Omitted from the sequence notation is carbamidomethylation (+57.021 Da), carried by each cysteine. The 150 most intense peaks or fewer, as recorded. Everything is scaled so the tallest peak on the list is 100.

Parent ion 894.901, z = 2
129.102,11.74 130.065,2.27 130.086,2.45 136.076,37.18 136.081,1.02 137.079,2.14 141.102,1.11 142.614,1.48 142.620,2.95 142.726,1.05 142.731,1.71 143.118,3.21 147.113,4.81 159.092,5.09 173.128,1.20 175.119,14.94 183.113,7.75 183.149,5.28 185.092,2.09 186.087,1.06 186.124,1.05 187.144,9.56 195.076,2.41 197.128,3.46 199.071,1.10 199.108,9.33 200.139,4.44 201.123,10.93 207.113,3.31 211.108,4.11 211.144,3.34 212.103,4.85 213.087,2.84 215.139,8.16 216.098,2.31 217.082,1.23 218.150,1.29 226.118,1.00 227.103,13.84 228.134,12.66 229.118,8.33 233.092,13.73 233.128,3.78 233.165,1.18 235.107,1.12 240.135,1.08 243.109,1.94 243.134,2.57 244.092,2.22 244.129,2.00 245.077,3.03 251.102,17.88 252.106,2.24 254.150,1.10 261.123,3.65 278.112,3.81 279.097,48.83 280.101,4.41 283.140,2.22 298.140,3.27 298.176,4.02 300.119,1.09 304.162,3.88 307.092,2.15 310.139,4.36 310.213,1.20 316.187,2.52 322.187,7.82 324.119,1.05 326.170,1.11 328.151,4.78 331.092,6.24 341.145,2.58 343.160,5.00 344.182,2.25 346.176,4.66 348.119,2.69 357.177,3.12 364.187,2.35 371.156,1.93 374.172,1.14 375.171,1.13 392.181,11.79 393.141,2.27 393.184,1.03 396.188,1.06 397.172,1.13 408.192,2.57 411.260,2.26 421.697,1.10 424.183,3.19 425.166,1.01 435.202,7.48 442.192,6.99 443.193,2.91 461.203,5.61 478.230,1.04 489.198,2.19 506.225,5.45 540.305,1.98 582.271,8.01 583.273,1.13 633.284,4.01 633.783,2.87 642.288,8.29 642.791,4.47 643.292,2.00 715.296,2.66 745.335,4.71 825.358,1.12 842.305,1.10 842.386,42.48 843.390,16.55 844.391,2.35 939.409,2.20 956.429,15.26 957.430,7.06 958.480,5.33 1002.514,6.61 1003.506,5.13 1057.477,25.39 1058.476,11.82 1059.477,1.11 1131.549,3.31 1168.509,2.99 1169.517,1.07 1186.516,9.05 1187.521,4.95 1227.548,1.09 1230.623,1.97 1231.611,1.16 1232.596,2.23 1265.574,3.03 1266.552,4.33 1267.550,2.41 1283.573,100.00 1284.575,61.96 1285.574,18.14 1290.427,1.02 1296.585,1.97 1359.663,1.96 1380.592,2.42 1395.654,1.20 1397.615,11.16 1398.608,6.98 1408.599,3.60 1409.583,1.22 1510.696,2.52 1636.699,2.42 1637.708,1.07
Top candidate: YDLNPETNPYFMER
Assignment confidence: 0.99
Molecular formula: C80H113N19O26S | Calculated mass: 1787.7825 Da | Share of listed intensity explained: 73% | Bonds covered: 12 of 13 | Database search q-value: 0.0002 | Measured neutral mass: 1787.787 Da
Peak annotations: 1283.573 [y10], 1284.575 [y10 isotope], 279.097 [b2], 842.386 [y6], 136.076 [Imm-Y], 1057.477 [y8], 1285.574 [y10 2nd isotope], 251.102 [a2], 843.390 [y6 isotope], 956.429 [y7], 175.119 [y1], 227.103 [int(PE)], 228.134 [int(LN)], 1058.476 [y8 isotope], 392.181 [b3], 1397.615 [y11], 201.123 [int(DL-CO)], 199.108 [int(PE-CO)], 1186.516 [y9], 229.118 [int(DL)], 642.288 [y10^2], 582.271 [y4], 435.202 [y3], 957.430 [y7 isotope], 442.192 [int(NPET)], 1398.608 [y11 isotope], 506.225 [b4], 343.160 [int(DLN)], 1187.521 [y9 isotope], 212.103 [int(NP)], 328.151 [int(PET)], 745.335 [y5], 642.791 [y10^2 isotope], 200.139 [int(LN-CO)], 280.101 [b2 isotope], 310.139 [int(PET-H2O)], 1266.552 [y10-NH3], 633.284 [y10-H2O^2], 304.162 [y2], 233.128 [int(PY-CO)], 261.123 [int(PY)], 1168.509 [y9-H2O], 443.193 [int(NPET) isotope], 633.783 [y10-H2O^2 isotope], 715.296 [b6-NH3], 341.145 [int(NPE)], 408.192 [int(PYF)], 1510.696 [y12], 1380.592 [y11-NH3], 1267.550 [y10-NH3 isotope], 844.391 [y6 2nd isotope], 364.187 [a3], 216.098 [int(TN)], 252.106 [a2 isotope], 939.409 [y7-NH3], 489.198 [b4-NH3], 137.079 [Imm-Y isotope], 643.292 [y10^2 2nd isotope], 374.172 [b3-H2O], 583.273 [y4 isotope], 825.358 [y6-NH3], 1059.477 [y8 2nd isotope], 1169.517 [y9-H2O isotope], 478.230 [a4], 393.184 [b3 isotope]

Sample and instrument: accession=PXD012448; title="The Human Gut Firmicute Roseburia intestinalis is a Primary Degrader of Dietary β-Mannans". Origin (species): Roseburia intestinalis L1-82. Sample details: strain: L1-82; genome: PRJNA30005; medium: YCFA with 0.5% acetylated galactoglucomannan; time: mid-exponential phase. Protease used: trypsin. The measurements used Q Exactive as the mass spectrometer and HCD for fragmentation.